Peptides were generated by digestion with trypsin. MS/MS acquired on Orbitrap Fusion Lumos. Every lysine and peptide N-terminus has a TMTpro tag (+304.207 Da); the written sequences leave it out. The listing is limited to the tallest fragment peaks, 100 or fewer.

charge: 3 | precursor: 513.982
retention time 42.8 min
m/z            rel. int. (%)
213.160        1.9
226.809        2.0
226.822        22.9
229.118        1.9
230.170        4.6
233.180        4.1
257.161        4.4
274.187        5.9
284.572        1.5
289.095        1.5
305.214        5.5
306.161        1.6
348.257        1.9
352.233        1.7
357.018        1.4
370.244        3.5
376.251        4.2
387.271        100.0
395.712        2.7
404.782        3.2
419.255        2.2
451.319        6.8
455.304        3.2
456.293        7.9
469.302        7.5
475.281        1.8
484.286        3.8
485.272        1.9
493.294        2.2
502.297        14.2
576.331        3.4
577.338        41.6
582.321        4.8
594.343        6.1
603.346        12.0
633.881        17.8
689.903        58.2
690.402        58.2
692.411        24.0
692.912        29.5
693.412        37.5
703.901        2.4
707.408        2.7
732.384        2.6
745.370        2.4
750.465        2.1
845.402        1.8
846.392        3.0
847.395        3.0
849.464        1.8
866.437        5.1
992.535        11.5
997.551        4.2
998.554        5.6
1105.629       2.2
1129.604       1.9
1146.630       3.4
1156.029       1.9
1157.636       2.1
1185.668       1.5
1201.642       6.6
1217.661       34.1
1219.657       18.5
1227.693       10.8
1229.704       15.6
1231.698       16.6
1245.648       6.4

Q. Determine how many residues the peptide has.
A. 8 residues.

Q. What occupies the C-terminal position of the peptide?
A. Arginine, i.e. R.

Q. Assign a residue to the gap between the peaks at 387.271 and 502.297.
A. They sit 115.026 apart, and that matches asparagine (N) with deamidation (residue mass 115.027).

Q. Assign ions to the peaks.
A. 274.187 -> y2 +VR | 387.271 -> y3 +L | 502.297 -> y4 +N(deam) | 603.346 -> y5 +T | 732.384 -> y6 +E | 376.251 -> b1 +A | 404.782 -> b2++ +K | 469.302 -> b3++ +E | 577.338 -> b5++ +TN(deam) | 633.881 -> b6++ +L | 257.161 -> y2-NH3 | 370.244 -> y3-NH3 | 484.286 -> y4-H2O | 485.272 -> y4-NH3 | 348.257 -> a1 | 305.214 -> tag ion

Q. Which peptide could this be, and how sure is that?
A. AKETN(deam)LVR
Certainty: 99%

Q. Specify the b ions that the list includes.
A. b1, b2, b3, b5 and b6.

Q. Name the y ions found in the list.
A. y2, y3, y4, y5 and y6.